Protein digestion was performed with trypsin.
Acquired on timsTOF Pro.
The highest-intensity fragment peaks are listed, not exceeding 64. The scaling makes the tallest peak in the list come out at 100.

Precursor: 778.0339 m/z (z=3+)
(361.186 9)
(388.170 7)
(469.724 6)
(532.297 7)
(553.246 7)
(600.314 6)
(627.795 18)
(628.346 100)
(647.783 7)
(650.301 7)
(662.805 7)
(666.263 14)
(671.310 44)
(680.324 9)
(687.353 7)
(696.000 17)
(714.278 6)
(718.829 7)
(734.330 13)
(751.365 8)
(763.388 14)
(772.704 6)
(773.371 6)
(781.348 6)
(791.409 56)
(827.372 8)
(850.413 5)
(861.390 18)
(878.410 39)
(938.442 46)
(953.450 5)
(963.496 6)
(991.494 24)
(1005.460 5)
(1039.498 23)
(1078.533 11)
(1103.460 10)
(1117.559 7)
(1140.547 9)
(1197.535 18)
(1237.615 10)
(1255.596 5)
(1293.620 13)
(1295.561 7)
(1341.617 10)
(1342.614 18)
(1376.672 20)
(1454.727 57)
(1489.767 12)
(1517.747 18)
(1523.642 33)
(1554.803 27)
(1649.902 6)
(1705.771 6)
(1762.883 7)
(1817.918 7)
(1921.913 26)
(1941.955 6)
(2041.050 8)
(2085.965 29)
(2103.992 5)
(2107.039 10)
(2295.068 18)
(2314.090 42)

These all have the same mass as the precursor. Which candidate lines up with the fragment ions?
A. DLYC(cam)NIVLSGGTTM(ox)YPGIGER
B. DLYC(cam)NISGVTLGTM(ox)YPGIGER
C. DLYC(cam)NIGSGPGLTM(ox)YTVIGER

A.

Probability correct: 99%
Peak identities:
m/z 628.346: y6
m/z 791.409: y7
m/z 938.442: y8
m/z 671.310: y13^2
m/z 878.410: b7
m/z 2085.965: y19-H2O
m/z 991.494: b8
m/z 1039.498: y9
m/z 1376.672: b13-H2O
m/z 861.390: b7-NH3
m/z 627.795: y12^2
m/z 666.263: b5
m/z 1293.620: b12
m/z 1489.767: y15-CH4SO
m/z 1078.533: b9
m/z 1341.617: y13
m/z 1140.547: y10
m/z 361.186: y3
m/z 662.805: y13-NH3^2
m/z 1762.883: y17-H2O
m/z 469.724: y8^2
m/z 963.496: a8
m/z 850.413: a7
m/z 2103.992: y19